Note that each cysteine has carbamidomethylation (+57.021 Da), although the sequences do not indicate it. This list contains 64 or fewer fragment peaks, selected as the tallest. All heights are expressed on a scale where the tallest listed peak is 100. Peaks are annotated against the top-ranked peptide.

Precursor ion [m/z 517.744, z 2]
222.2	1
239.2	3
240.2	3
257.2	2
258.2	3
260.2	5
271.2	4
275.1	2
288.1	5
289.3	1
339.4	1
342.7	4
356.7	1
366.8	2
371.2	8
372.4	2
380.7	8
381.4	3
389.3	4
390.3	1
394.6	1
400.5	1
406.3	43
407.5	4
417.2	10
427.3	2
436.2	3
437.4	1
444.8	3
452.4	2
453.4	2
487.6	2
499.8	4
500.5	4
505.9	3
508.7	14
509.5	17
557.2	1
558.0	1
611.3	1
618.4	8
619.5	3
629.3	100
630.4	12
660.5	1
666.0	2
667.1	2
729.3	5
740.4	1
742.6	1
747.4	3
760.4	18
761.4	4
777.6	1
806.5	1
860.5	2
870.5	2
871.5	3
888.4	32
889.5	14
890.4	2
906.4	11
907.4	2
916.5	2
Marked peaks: 275.1 is y2, 406.3 is y3, 618.4 is y5, 747.4 is y6, 452.4 is y7(2+), 288.1 is b2, 417.2 is b3, 629.3 is b5, 760.4 is b6, 888.4 is b7, 258.2 is y2-NH3, 729.3 is y6-H2O, 271.2 is b2-NH3, 871.5 is b7-NH3, 260.2 is a2, 860.5 is a7, 508.7 is prec-H2O(2+), 619.5 is y5 isotope, 630.4 is b5 isotope, 761.4 is b6 isotope, 889.5 is b7 isotope
Best match: MREPDMQK
Certainty: 0.99
Also possible: n/a
Modifications: none
Monoisotopic mass: 1033.4685 Da
Share of listed intensity explained: 71%
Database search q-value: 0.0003
Neutral mass: 1033.473 Da
Order not shown by the fragments: P4-D5

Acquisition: Sample details: material: root nodule bacteroids. Cleavage enzyme: trypsin. Instrument: LTQ Orbitrap (fragmentation by CID). Fragment masses are of low resolution, good to about 0.5 m/z.